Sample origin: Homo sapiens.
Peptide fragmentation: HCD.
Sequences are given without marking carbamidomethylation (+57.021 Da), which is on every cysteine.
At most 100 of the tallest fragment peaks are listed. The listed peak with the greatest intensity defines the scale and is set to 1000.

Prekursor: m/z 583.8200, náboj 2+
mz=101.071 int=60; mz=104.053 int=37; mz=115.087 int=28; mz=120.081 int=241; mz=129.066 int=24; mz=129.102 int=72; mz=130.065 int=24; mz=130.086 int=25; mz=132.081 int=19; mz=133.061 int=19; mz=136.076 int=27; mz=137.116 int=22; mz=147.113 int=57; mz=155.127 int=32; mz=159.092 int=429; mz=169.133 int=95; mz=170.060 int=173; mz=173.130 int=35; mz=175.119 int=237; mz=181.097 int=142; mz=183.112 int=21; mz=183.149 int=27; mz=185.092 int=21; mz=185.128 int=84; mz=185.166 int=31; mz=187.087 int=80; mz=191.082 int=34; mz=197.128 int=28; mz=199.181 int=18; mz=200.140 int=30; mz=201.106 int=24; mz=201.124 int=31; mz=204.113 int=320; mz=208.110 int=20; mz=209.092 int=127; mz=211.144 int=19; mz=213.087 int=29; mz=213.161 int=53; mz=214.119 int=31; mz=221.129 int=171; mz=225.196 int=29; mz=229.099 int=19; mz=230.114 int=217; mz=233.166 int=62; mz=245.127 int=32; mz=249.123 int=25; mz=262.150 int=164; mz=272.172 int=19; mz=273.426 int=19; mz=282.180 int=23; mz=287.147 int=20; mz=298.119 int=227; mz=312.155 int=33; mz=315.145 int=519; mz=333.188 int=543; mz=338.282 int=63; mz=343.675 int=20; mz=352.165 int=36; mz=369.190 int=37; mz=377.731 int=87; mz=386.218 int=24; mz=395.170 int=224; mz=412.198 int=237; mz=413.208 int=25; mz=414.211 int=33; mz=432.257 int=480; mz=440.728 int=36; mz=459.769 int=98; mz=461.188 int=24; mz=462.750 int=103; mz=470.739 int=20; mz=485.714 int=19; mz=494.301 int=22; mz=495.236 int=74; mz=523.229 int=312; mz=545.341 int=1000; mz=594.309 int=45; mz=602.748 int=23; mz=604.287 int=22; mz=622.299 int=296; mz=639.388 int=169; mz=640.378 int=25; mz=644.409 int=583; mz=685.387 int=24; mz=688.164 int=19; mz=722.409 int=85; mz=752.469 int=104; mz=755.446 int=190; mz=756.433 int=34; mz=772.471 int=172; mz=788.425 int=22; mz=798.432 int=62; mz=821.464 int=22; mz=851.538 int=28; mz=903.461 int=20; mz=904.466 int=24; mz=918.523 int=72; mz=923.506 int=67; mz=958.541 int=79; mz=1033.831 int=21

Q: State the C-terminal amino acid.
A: Arginine, R.

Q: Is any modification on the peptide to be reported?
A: Yes, report cyclisation to pyroglutamate on the N-terminus.

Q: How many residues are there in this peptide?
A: It contains 10 residues.

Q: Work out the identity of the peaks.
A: [(175.12, "y1"), (262.15, "y2"), (333.19, "y3"), (432.26, "y4"), (545.34, "y5"), (644.41, "y6"), (772.47, "y7"), (958.54, "y8"), (209.09, "b2"), (395.17, "b3"), (523.23, "b4"), (622.30, "b5"), (245.13, "y2-NH3"), (755.45, "y7-NH3"), (377.73, "y7-H2O++"), (191.08, "b2-H2O"), (604.29, "b5-H2O"), (181.10, "a2"), (495.24, "a4"), (185.17, "int VL-CO"), (213.16, "int VL"), (315.15, "int WQ"), (412.20, "int PWQ"), (414.21, "int WQV"), (101.07, "immonium Q"), (159.09, "immonium W")]

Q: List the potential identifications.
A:
* (-17.03)-QPWQVLVASR	99%

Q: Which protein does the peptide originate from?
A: Prostate-specific antigen (KLK3, P07288), residues 36 to 45.

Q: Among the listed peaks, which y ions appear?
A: y1, y2, y3, y4, y5, y6, y7 and y8.

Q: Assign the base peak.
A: m/z 545.341 corresponds to y5, i.e. the last 5 residues (LVASR), charge 1+.